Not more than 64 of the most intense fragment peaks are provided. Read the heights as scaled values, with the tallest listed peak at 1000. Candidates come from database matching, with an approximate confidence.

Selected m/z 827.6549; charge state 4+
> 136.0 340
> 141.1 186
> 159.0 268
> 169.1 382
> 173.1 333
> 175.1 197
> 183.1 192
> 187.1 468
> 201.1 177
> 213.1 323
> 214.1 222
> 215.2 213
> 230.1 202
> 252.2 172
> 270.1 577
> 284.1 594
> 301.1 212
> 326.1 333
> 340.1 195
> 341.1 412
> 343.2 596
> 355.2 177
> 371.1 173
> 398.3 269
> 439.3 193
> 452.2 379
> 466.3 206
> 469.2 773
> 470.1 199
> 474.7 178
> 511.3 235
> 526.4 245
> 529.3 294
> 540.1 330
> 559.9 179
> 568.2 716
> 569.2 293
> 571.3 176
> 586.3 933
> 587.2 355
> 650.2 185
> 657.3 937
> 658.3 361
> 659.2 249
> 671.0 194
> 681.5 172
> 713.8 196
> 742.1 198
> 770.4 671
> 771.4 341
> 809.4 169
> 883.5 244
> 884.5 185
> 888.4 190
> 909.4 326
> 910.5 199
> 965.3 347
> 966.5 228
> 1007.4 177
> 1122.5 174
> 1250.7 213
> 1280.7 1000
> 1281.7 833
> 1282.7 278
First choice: unknown

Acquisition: Species sampled: Mus musculus. What were the spectra measured on? Orbitrap Fusion Lumos. Fragments were measured at unit resolution, so match them within 0.5 m/z.